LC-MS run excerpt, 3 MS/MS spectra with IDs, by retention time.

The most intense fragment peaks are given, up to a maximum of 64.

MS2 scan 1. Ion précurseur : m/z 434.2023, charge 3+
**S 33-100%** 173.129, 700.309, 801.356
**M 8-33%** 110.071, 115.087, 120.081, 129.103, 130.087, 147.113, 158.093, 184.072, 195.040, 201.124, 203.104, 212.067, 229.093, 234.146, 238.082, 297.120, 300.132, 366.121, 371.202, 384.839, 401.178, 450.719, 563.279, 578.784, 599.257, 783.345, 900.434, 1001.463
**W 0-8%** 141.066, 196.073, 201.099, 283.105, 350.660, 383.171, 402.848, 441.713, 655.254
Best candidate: NNATVTTC[+125.0477]HSK
Estimated confidence: fairly high
Assigned peaks: H immonium = 110.071, y1-H2O = 129.103, y1-NH3 = 130.087, y1 = 147.113, internal TV-CO = 173.129, a2 = 201.099, internal TV = 201.124, internal TT = 203.104, b2-NH3 = 212.067, b2 = 229.093, y2 = 234.146, b3-NH3 = 283.105, b3 = 300.132, y5 2+ = 350.660, internal C[+125.0477]H = 366.121, y3 = 371.202, b4-H2O = 383.171, b4 = 401.178, y7-H2O 2+ = 441.713, y7 2+ = 450.719, y4 = 599.257, y5 = 700.309, y6-H2O = 783.345, y6 = 801.356, y7 = 900.434, y8 = 1001.463

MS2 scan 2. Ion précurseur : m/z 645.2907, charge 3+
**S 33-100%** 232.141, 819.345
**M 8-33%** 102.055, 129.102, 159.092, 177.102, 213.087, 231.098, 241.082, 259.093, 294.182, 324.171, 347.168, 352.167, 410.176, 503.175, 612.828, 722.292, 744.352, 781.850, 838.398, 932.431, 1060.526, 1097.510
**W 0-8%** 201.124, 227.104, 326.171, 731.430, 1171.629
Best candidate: EEISDDNAKLPC[+125.0477]FN[+0.9840]GR
Estimated confidence: fairly high
Assigned peaks: a1 = 102.055, internal IS = 201.124, a2 = 231.098, y2 = 232.141, b2-H2O = 241.082, b2 = 259.093, y3 = 347.168, y6 2+ = 410.176, y5 = 722.292, y13 2+ = 781.850, y6 = 819.345, y14 2+ = 838.398, y7 = 932.431, y8 = 1060.526, b10-H2O = 1097.510

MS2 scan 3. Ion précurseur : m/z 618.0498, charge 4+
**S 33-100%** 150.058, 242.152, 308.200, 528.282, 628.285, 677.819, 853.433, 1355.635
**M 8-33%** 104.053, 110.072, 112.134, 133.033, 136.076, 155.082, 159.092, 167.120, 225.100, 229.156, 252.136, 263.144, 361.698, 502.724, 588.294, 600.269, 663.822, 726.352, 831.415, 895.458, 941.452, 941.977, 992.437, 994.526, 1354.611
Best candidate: SHHTHPSYGPPGVPPLYGPPMLM
Estimated confidence: fairly high
Modified residues: none
Formula: C114H165N29O29S2
Calculated monoisotopic mass: 2468.1769 Da
Specificity: one end was not made by the enzyme
Assigned peaks: M immonium = 104.053, H immonium = 110.072, Y immonium = 136.076, y1 = 150.058, internal GP = 155.082, b2 = 225.100, internal GPP = 252.136, y2 = 263.144, internal PPL = 308.200, b9 2+ = 502.724, internal PPLYG = 528.282, y5 = 588.294, b5 = 600.269, b12 2+ = 628.285, b13 2+ = 677.819, b14 2+ = 726.352, b16 2+ = 831.415, b18 2+ = 941.452, b13 = 1354.611

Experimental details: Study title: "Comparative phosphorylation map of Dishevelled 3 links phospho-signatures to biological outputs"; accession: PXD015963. Species of origin: Homo sapiens. Sample details: strain: HEK293T; material: cells, anti-FLAG immunoprecipitate (DVL3 gel band); genotype: FLAG-DVL3 overexpression; treatment: NEK2 co-expression; extract: unenriched digest. enzyme=trypsin. The instrument was LTQ Orbitrap Elite, and the fragmentation method was HCD.